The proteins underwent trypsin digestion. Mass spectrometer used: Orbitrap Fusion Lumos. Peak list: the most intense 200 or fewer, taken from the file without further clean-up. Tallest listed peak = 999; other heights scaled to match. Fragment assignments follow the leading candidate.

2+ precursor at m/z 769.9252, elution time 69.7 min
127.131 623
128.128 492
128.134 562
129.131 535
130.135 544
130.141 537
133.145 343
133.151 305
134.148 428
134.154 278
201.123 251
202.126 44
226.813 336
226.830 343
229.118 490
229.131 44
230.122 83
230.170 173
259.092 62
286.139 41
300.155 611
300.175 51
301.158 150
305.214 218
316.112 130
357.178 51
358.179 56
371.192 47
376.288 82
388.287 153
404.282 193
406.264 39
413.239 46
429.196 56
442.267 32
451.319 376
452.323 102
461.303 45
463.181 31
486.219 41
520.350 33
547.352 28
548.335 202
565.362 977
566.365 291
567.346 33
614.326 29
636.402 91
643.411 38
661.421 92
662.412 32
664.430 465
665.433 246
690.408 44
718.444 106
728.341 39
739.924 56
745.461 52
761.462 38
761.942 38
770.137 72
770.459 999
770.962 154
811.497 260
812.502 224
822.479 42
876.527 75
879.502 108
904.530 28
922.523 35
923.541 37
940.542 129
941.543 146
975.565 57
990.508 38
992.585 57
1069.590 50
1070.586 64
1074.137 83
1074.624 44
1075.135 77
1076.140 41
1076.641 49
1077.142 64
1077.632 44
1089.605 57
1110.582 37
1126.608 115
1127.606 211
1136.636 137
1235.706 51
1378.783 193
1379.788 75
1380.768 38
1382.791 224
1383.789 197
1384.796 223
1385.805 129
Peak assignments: y1 (451.319), y2 (565.362), y3 (664.430), y4 (811.497), y5 (940.542), y6 (1069.590), y7 (1126.608), b2 (229.118), b3 (300.155), b4 (413.239), b7 (728.341), y2-H2O (547.352), y2-NH3 (548.335), y5-H2O (922.523), a2 (201.123), EE internal (259.092), GEE internal (316.112), ALGE internal (371.192), LGEE internal (429.196), GEEF internal (463.181), whole tag (305.214), tag reporter (127.131), tag reporter (128.128), tag reporter (128.134), tag reporter (129.131), tag reporter (130.135), tag reporter (130.141), tag reporter (133.145), tag reporter (133.151), tag reporter (134.148), tag reporter (134.154), a2 isotope (202.126), b2 isotope (230.122), b3 isotope (301.158), y1 isotope (452.323), y2 isotope (566.365), y3 isotope (665.433), y4 isotope (812.502), y5 isotope (941.543), y6 isotope (1070.586)
ID: DIALGEEFVNK[+304.2071] (confident)
Mass error: +3.0 ppm | Share of listed intensity explained: 64% | Backbone bonds with an ion: 9 of 10 | Measured neutral mass: 1537.836 Da